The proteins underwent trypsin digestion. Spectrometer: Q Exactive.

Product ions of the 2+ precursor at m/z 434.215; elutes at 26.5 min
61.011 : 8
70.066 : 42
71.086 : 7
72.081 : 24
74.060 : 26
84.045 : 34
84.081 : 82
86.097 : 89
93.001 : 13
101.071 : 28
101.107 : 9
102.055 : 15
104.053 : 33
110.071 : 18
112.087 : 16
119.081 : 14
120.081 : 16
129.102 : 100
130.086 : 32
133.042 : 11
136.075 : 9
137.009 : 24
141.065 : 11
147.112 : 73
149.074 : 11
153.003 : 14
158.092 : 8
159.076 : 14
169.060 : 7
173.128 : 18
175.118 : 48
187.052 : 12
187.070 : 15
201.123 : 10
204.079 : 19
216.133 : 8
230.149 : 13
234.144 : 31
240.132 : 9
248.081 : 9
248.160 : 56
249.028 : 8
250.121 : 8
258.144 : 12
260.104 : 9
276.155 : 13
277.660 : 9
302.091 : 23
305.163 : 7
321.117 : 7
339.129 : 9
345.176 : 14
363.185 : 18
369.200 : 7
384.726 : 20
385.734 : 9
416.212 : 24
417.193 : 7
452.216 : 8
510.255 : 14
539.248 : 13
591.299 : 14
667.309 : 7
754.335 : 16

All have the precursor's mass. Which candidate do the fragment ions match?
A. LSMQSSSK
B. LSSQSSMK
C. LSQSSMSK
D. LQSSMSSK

The answer is C. b and y ion matches: 5 for A, 6 for B, 8 for C and 6 for D.

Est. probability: 99%
Peak annotations: 147.112 y1, 234.144 y2, 452.216 y4, 539.248 y5, 667.309 y6, 754.335 y7, 201.123 b2, 416.212 b4, 129.102 y1-18, 130.086 y1-17, 216.133 y2-18, 173.128 a2, 84.045 imm Q-17, 84.081 imm K-17, 86.097 imm L/I, 101.071 imm Q, 101.107 imm K, 104.053 imm M